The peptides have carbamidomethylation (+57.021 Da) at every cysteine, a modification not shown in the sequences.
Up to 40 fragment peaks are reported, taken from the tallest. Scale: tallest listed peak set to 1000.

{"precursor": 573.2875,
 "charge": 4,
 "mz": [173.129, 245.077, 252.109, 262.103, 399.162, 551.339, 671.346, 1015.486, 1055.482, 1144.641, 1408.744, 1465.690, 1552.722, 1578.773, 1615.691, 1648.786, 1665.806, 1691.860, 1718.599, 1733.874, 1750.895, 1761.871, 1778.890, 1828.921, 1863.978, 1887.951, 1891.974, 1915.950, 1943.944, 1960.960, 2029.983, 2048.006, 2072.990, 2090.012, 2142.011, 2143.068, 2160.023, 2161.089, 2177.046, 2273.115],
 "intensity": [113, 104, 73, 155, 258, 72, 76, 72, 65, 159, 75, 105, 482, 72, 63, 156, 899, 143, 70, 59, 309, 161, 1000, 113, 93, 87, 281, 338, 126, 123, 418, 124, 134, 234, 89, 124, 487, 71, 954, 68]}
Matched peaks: 262.103 -> y2 | 399.162 -> y3 | 2090.012 -> y17 | 2177.046 -> y18 | 671.346 -> b6 | 1665.806 -> b14 | 1778.890 -> b15 | 1891.974 -> b16 | 2143.068 -> b18 | 245.077 -> y2-NH3 | 1943.944 -> y16-H2O | 2072.990 -> y17-NH3 | 2160.023 -> y18-NH3 | 1648.786 -> b14-NH3 | 1761.871 -> b15-NH3 | 173.129 -> a2 | 1750.895 -> a15 | 1863.978 -> a16 | 252.109 -> HN internal
Best hit: LSQARDENKRTHNDIIHNE (0.90)
Modified residues: none
Formula: C93H152N34O34
Error: -0.1 ppm
Intensity explained: 67%
Source protein: Ezrin (EZR, P15311)
Protein positions: 538-556
Species: Homo sapiens
Precursor neutral mass: 2289.121 Da

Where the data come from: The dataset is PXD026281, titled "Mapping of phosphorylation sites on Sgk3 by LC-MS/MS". Source species: Homo sapiens. Sample conditions: strain: HEK 293T cells (expression host); material: purified recombinant Sgk3 protein; extract: GluC digest. Peptides were generated by digestion with Glu-C. Tandem mass spectra were obtained on Q Exactive. Fragment peaks have been charge-reduced to 1+ wherever their charge could be determined.